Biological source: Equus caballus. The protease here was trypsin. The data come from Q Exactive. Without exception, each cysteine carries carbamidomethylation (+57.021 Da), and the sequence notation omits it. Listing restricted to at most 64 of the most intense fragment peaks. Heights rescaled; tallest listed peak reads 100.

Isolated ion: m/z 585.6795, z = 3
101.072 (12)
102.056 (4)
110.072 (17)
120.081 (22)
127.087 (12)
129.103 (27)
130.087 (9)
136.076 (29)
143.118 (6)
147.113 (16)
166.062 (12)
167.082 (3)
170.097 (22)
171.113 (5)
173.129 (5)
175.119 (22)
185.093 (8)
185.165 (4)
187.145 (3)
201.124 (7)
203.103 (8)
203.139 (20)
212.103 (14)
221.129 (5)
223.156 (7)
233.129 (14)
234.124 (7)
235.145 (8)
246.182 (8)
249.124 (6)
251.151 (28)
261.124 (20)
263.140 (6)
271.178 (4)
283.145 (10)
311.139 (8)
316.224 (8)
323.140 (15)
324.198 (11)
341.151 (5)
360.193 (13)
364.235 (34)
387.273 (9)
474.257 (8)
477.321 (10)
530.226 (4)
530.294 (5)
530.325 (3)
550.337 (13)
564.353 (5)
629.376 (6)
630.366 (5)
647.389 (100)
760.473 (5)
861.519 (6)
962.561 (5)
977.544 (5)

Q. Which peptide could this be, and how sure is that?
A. IHLISTQTTIPYVLR, probability 99%

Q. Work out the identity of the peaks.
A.
y1 175.119
y3 387.273
y4 550.337
y5 647.389
y5(2+) 324.198
y6 760.473
y7 861.519
y8 962.561
b2 251.151
b3 364.235
b4 477.321
b5 564.353
y2-NH3 271.178
y5-NH3 630.366
b9-H2O 977.544
a2 223.156
int IS-CO 173.129
int TT-H2O 185.093
int IS 201.124
int TT 203.103
int PY-CO 233.129
int YV-CO 235.145
int PY 261.124
int YV 263.140
int PYV 360.193
imm Q 101.072
imm H 110.072
imm Y 136.076

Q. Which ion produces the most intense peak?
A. The peak at m/z 647.389 belongs to y5, i.e. the last 5 residues (PYVLR), charge 1+.

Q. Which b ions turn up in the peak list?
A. b2, b3, b4 and b5.